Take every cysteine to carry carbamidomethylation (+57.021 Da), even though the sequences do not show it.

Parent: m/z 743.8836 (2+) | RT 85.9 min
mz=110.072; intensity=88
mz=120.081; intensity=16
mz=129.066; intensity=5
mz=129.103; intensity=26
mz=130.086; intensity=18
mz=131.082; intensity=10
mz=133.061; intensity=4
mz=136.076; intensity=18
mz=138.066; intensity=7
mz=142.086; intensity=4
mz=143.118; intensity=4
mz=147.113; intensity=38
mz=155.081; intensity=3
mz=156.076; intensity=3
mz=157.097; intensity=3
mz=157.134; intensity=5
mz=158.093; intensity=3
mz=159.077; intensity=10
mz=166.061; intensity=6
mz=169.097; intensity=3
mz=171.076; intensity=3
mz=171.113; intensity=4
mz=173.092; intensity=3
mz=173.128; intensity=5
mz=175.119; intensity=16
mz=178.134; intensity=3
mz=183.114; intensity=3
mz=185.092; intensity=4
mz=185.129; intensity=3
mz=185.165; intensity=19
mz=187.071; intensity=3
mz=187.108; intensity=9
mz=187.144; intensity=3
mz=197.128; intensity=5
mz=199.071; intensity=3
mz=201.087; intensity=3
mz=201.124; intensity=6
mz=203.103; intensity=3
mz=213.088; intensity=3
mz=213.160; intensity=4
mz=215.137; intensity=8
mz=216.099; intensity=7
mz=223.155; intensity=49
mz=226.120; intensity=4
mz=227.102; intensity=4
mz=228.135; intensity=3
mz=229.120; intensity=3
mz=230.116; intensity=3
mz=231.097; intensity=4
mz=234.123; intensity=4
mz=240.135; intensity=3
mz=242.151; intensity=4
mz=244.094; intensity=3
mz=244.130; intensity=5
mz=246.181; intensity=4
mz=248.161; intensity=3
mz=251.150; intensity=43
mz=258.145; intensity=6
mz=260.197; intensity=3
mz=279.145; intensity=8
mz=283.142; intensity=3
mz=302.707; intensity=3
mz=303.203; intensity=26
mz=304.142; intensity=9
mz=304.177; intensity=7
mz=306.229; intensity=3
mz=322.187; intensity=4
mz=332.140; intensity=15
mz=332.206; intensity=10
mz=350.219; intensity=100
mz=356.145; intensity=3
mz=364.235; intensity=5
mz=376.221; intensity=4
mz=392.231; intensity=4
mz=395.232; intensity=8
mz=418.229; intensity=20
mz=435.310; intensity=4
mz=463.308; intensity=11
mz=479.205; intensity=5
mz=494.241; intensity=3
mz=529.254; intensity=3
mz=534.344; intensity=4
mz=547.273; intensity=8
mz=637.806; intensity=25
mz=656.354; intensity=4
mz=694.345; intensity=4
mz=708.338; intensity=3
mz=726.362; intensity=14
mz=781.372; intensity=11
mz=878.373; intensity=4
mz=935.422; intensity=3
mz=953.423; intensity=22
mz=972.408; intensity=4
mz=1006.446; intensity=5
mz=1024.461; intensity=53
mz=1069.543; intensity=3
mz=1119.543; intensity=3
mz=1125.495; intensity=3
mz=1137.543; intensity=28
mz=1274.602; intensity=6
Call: VIHIAGDSFEN[Deamidated]GVK
Confidence in the match: confident
Modifications: deamidation on N11; Monoisotopic mass: 1485.7464 Da; Mass error: +4.2 ppm; Explained intensity: 68%; Backbone bonds with an ion: 11 of 13; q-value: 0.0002; Protein's organism: Caenorhabditis elegans
Fragment annotation: 147.113 [y1], 246.181 [y2], 303.203 [y3], 418.229 [y4], 547.273 [y5], 694.345 [y6], 781.372 [y7], 953.423 [y9], 1024.461 [y10], 1137.543 [y11], 1274.602 [y12], 637.806 [y12^2+], 213.160 [b2], 350.219 [b3], 463.308 [b4], 534.344 [b5], 1069.543 [b10], 129.103 [y1-H2O], 130.086 [y1-NH3], 1006.446 [y10-H2O], 1119.543 [y11-H2O], 332.206 [b3-H2O], 185.165 [a2], 435.310 [a4], 129.066 [int AG], 157.097 [int GV], 157.134 [int IA-CO], 185.129 [int IA], 223.155 [int IH-CO], 242.151 [int IAG], 244.094 [int AGD], 251.150 [int IH], 322.187 [int HIA], 364.235 [int IHI], 110.072 [immonium H], 120.081 [immonium F]

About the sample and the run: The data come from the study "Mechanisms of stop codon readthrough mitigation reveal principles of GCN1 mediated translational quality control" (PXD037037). The study's record names Caenorhabditis elegans and Homo sapiens. For digestion, trypsin was used. Recorded with HCD fragmentation (instrument: Q Exactive HF).